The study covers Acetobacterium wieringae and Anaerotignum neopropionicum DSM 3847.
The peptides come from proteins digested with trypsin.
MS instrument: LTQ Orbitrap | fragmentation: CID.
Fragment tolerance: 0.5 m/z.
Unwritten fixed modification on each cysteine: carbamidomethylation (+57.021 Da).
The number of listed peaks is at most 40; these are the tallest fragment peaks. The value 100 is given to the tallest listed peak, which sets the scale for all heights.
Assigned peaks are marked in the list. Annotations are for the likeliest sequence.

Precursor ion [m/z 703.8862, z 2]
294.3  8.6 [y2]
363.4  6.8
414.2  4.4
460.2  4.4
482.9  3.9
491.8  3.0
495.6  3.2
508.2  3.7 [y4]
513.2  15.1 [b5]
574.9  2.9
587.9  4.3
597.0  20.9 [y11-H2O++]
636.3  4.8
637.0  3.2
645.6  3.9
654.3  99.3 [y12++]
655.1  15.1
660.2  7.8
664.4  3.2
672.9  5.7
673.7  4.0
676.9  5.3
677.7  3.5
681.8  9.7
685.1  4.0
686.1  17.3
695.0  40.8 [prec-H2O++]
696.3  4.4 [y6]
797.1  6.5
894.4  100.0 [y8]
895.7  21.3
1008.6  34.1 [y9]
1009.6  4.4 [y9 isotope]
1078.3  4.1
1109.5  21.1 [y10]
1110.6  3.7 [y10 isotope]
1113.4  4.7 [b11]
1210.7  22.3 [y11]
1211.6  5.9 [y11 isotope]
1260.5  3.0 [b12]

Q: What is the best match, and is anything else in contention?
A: VPTTNPTSTTIFK (0.90)

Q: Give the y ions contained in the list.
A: y2, y4, y6, y8, y9, y10, y11 and y12.

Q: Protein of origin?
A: Aldehyde-alcohol dehydrogenase (adhE, A0A136WFY6, Anaerotignum neopropionicum), residues 127 to 139.